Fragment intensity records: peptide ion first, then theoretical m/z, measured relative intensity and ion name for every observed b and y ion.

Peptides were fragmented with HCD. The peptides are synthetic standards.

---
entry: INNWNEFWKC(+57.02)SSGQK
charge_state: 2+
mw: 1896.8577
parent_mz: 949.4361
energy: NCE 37
mz_values: [147.113, 228.134, 332.193, 342.177, 419.225, 506.257, 528.257, 666.288, 778.851, 794.383, 980.462, 1127.530, 1256.573, 1370.616]
intensity_values: [26, 80, 23, 50, 31, 46, 6, 100, 8, 58, 50, 44, 17, 25]
ann: ["y1", "b2", "y3", "b3", "y4", "y5", "b4", "y6", "y12^2+", "y7", "y8", "y9", "y10", "y11"]

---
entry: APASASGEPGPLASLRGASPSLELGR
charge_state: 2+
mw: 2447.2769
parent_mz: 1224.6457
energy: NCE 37
mz_values: [169.097, 175.119, 232.140, 240.134, 327.166, 345.224, 398.203, 474.267, 485.235, 542.257, 587.351, 671.299, 671.875, 674.383, 707.394, 771.436, 812.462, 825.374, 839.431, 840.973, 858.468, 889.500, 929.505, 954.021, 982.532, 986.527, 1026.048, 1035.510, 1052.537, 1061.566, 1105.082, 1106.548, 1140.601, 1142.628, 1189.127, 1342.744, 1462.765, 1590.823, 1623.918, 1677.855, 1777.992]
intensity_values: [18, 28, 8, 9, 15, 39, 5, 6, 2, 4, 5, 17, 2, 2, 2, 19, 5, 1, 1, 2, 10, 100, 5, 2, 5, 23, 4, 2, 1, 3, 4, 1, 5, 1, 3, 1, 3, 1, 1, 2, 2]
ann: ["b2", "y1", "y2", "b3", "b4", "y3", "b5", "y4", "b6", "b7", "y5", "b8", "y13^2+", "y6", "y14^2+", "y7", "y16^2+", "b10", "b19^2+", "y17^2+", "y8", "y18^2+", "y9", "y19^2+", "y20^2+", "y10", "y21^2+", "b12", "b23^2+", "y22^2+", "y23^2+", "b13", "y24^2+", "y11", "y25^2+", "y13", "b16", "b18", "y16", "b19", "y18"]

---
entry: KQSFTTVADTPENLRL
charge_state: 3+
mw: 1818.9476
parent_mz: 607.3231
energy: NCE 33
mz_values: [132.102, 257.161, 288.203, 344.193, 347.182, 371.216, 396.716, 401.287, 421.740, 432.235, 491.261, 515.330, 540.272, 564.306, 592.309, 644.373, 693.357, 741.425, 792.425, 842.473, 863.462, 957.500, 978.489, 1028.537, 1079.537]
intensity_values: [9, 3, 6, 3, 1, 69, 2, 5, 7, 2, 6, 21, 4, 2, 7, 27, 37, 100, 20, 20, 6, 18, 14, 12, 3]
ann: ["y1", "b2", "y2", "b3", "b6^2+", "y6^2+", "b7^2+", "y3", "y7^2+", "b8^2+", "b4", "y4", "b10^2+", "y10^2+", "b5", "y5", "b6", "y6", "b7", "y7", "b8", "y8", "b9", "y9", "b10"]

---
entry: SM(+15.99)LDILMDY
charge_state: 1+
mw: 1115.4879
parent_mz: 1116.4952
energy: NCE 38
mz_values: [182.081, 235.075, 297.108, 348.159, 428.149, 463.186, 541.233, 576.270, 689.354]
intensity_values: [2, 100, 5, 27, 4, 65, 1, 8, 1]
ann: ["y1", "b2", "y2", "b3", "y3", "b4", "y4", "b5", "b6"]

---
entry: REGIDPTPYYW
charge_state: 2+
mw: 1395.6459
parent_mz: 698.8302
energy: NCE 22
mz_values: [205.097, 286.145, 286.151, 368.160, 385.196, 433.722, 456.257, 515.254, 531.224, 571.283, 596.785, 628.277, 668.336, 729.324, 769.384, 826.377, 941.404, 1029.500, 1192.563]
intensity_values: [67, 1, 1, 73, 1, 9, 10, 21, 1, 30, 78, 71, 3, 2, 100, 12, 5, 99, 74]
ann: ["y1", "b5^2+", "b2", "y2", "b7^2+", "b8^2+", "b4", "b9^2+", "y3", "b5", "b10^2+", "y4", "b6", "y5", "b7", "y6", "y7", "b9", "b10"]

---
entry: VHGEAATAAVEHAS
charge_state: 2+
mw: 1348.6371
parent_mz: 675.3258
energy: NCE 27
mz_values: [177.087, 237.135, 294.156, 314.146, 404.701, 423.199, 443.188, 454.235, 494.236, 542.257, 565.273, 587.286, 613.294, 622.805, 625.792, 666.321, 684.331, 737.358, 785.379, 808.395, 856.416, 907.463, 927.453, 1036.506, 1056.496, 1113.517]
intensity_values: [1, 100, 11, 23, 2, 13, 13, 2, 11, 7, 12, 46, 7, 44, 84, 34, 7, 6, 12, 9, 13, 9, 15, 21, 5, 94]
ann: ["y2", "b2", "b3", "y3", "b9^2+", "b4", "y4", "b10^2+", "b5", "y5", "b6", "b12^2+", "y6", "b13^2+", "y13^2+", "b7", "y7", "b8", "y8", "b9", "y9", "b10", "y10", "b11", "y11", "y12"]

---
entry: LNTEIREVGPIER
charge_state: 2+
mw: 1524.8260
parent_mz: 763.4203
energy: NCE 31
mz_values: [175.119, 228.134, 304.162, 329.182, 458.225, 514.298, 534.812, 555.301, 571.320, 599.333, 649.857, 670.388, 727.410, 799.431, 856.452, 955.521, 955.532, 1012.542, 1222.679, 1351.722]
intensity_values: [100, 19, 4, 4, 5, 6, 87, 5, 30, 6, 5, 29, 8, 20, 15, 7, 7, 13, 7, 47]
ann: ["y1", "b2", "y2", "b3", "b4", "y4", "y9^2+", "b10^2+", "y5", "y10^2+", "y11^2+", "y6", "b6", "y7", "b7", "b8", "y8", "b9", "b11", "b12"]

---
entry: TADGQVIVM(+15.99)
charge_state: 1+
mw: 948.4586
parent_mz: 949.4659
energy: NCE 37
mz_values: [166.053, 173.092, 265.122, 288.119, 345.140, 378.206, 473.199, 477.274, 572.267, 685.352]
intensity_values: [100, 63, 96, 83, 31, 8, 87, 2, 54, 4]
ann: ["y1", "b2", "y2", "b3", "b4", "y3", "b5", "y4", "b6", "b7"]